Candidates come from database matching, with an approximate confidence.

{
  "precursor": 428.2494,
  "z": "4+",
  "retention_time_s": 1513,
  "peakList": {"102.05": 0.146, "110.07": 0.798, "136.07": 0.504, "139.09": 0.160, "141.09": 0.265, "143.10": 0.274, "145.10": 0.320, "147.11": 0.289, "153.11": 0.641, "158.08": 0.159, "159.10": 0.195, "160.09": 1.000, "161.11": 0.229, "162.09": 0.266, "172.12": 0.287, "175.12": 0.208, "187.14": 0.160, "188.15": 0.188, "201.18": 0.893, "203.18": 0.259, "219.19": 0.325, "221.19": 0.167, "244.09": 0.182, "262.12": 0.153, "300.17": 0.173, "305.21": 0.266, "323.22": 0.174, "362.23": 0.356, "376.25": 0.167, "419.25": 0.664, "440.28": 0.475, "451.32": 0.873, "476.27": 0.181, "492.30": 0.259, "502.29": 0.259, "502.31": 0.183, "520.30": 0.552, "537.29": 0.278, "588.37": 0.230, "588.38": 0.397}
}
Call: (+304.21)-GGTLFGGEVHK(+304.21), very high
Modified residues: an iTRAQ 8-plex tag on the N-terminus and an iTRAQ 8-plex tag on K11; Precursor error: -2.2 ppm; Taxon: Mus musculus; Observed mass: 1708.968 Da
Peak identities: [(451.32, "y1"), (110.07, "imm. H"), (419.25, "b2"), (520.30, "b3"), (588.38, "y2"), (362.23, "b1"), (502.29, "b3-H2O"), (492.30, "a3"), (244.09, "int(GGE)"), (262.12, "int(FGG)")]

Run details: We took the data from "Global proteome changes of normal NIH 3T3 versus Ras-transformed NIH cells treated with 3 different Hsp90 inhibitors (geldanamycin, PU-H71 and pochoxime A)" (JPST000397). The sample material stems from Mus musculus. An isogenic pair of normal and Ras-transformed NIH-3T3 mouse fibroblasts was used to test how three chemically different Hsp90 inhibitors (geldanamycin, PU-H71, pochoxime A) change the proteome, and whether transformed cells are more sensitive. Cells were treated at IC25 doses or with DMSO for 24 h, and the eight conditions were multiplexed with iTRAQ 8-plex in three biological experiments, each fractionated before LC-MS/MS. Sample conditions: material: cultured fibroblast cells; time: 24 h treatment; medium: DMEM with 10% fetal bovine serum; mixed in run: normal NIH-3T3 and Ras-transformed NIH-3T3 cells treated with vehicle (DMSO), geldanamycin, PU-H71 or pochoxime A. Enzyme: trypsin. Data were collected on TripleTOF 5600.